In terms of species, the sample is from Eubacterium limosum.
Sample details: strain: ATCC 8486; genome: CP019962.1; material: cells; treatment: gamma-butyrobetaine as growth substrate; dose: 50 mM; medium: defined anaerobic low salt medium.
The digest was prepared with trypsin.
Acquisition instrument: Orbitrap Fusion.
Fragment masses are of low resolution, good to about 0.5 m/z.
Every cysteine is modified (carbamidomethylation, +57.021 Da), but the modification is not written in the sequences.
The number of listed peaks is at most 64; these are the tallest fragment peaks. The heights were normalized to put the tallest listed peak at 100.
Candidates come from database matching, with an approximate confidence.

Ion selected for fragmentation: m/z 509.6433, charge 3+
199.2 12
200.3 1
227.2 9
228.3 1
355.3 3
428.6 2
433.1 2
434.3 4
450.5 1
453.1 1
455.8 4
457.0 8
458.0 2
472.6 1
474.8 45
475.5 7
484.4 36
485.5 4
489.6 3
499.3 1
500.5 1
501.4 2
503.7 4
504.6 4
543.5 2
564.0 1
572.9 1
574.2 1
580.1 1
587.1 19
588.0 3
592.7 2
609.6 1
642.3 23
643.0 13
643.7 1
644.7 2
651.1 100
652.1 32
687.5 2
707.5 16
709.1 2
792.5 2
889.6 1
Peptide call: ILQSADVIITPTKK
Match confidence: 99%
Lower-ranked matches: none
Modified residues: none
Chemical formula: C69H123N17O21
Calculated monoisotopic mass: 1525.9079 Da
Mass error: +0.1 ppm
Share of listed intensity explained: 50%
Cleavages seen: 5 of 13
Assignments:
687.5	y6
543.5	y10 2+
587.1	y11 2+
651.1	y12 2+
434.3	y12 3+
707.5	y13 2+
227.2	b2
199.2	a2
642.3	y12-H2O 2+ or y12-NH3 2+
503.7	parent-H2O 3+